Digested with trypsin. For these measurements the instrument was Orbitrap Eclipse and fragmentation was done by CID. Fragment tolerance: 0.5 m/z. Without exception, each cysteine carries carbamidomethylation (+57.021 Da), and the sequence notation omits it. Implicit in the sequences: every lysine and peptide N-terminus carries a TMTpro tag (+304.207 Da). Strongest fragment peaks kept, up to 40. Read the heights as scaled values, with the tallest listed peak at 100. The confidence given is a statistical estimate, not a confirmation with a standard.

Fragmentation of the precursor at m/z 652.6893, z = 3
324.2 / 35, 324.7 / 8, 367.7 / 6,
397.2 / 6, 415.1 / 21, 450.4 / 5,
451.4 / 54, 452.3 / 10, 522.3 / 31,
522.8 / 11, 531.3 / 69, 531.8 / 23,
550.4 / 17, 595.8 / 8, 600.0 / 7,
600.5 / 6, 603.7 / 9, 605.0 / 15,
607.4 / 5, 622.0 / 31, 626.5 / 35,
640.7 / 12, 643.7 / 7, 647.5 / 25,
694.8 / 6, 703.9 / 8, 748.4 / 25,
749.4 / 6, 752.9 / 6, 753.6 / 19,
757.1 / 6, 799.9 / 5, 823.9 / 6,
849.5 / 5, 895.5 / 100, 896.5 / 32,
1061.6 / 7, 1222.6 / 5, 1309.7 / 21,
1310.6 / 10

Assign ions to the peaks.
m/z 895.5: b(4)
m/z 531.3: y(7)++
m/z 451.4: y(1)
m/z 324.2: y(3)++
m/z 896.5: b(4) isotope
m/z 522.3: y(7)-H2O++
m/z 647.5: y(3)
m/z 748.4: b(3)
m/z 1309.7: b(8)
m/z 753.6: b(10)++
m/z 550.4: y(2)
m/z 605.0: y(8)++
m/z 640.7: y(9)++
m/z 452.3: y(1) isotope
m/z 1310.6: b(8) isotope
m/z 595.8: y(8)-H2O++
m/z 703.9: b(9)++
m/z 1061.6: y(7)
m/z 694.8: b(9)-H2O++
m/z 367.7: y(4)++
m/z 749.4: b(3) isotope
m/z 1222.6: b(7)
m/z 849.5: y(5)

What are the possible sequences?
WWAFPDDSPVK
Estimated probability: 99%
Alternatives: none in contention

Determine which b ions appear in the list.
b3, b4, b7, b8, b9 and b10.

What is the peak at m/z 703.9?
The peak at m/z 703.9 comes from b(9)++, that is, the first 9 residues (WWAFPDDSP), charge 2+.